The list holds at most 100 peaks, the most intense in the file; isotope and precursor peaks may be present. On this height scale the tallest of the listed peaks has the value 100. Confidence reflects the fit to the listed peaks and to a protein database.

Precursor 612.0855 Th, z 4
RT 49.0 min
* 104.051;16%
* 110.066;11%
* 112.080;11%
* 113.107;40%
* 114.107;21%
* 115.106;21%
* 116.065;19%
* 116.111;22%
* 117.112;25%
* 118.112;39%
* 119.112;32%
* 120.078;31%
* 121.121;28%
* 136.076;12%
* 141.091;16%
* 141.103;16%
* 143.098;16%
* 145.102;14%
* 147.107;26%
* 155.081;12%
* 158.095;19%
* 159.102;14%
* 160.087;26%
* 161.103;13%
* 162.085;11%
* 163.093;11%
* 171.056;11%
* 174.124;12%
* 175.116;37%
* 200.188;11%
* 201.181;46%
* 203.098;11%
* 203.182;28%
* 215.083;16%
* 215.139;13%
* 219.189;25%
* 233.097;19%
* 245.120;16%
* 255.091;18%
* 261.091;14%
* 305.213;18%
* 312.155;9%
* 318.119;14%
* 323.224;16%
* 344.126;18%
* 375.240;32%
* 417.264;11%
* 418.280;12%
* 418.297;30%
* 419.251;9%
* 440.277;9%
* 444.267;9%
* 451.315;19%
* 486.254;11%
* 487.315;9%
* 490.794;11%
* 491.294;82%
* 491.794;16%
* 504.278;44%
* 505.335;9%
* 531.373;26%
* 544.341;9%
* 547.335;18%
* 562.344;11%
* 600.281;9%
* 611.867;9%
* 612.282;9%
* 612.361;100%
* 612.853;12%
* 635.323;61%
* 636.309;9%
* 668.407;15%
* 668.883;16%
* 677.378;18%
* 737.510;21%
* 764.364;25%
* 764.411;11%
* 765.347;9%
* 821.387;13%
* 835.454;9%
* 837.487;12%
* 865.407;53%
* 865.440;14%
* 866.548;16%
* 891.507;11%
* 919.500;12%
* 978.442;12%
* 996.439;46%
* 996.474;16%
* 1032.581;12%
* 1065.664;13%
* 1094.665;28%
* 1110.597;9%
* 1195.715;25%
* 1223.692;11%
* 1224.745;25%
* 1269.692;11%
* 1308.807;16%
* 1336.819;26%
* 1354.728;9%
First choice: (itraq8)-K(itraq8)EDLELIMTEMEISR
Assignment confidence: 99%
Not ruled out: -
Mods: an iTRAQ 8-plex tag on the N-terminus and an iTRAQ 8-plex tag on K1; Mass error: +0.5 ppm; Backbone bonds with an ion: 13 of 14; Source protein: Huntingtin-interacting protein K (Hypk, Q9CR41); Protein positions: 84-98; Neutral mass: 2444.313 Da
Peak assignments:
- 175.116: y_1
- 375.240: y_3
- 504.278: y_4
- 635.323: y_5
- 764.364: y_6
- 865.407: y_7
- 996.439: y_8
- 737.510: b_1
- 866.548: b_2
- 491.294: b_3^2+
- 1094.665: b_4
- 1223.692: b_5
- 1336.819: b_6
- 158.095: y_1-17
- 245.120: y_2-17
- 978.442: y_8-18
- 1195.715: a_5
- 104.051: Imm-M
- 305.213: tag ion
- 113.107: reporter ion
- 114.107: reporter ion
- 115.106: reporter ion
- 116.111: reporter ion
- 117.112: reporter ion
- 118.112: reporter ion
- 119.112: reporter ion
- 121.121: reporter ion
- 491.794: b_3^2+ 13C

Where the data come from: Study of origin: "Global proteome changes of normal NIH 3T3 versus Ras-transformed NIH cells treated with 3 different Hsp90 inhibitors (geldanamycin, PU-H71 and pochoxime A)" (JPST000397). The biological material was derived from Mus musculus. Sample conditions: material: cultured fibroblast cells; time: 24 h treatment; medium: DMEM with 10% fetal bovine serum; mixed in run: normal NIH-3T3 and Ras-transformed NIH-3T3 cells treated with vehicle (DMSO), geldanamycin, PU-H71 or pochoxime A. Proteins were digested with trypsin. The instrument used was TripleTOF 5600.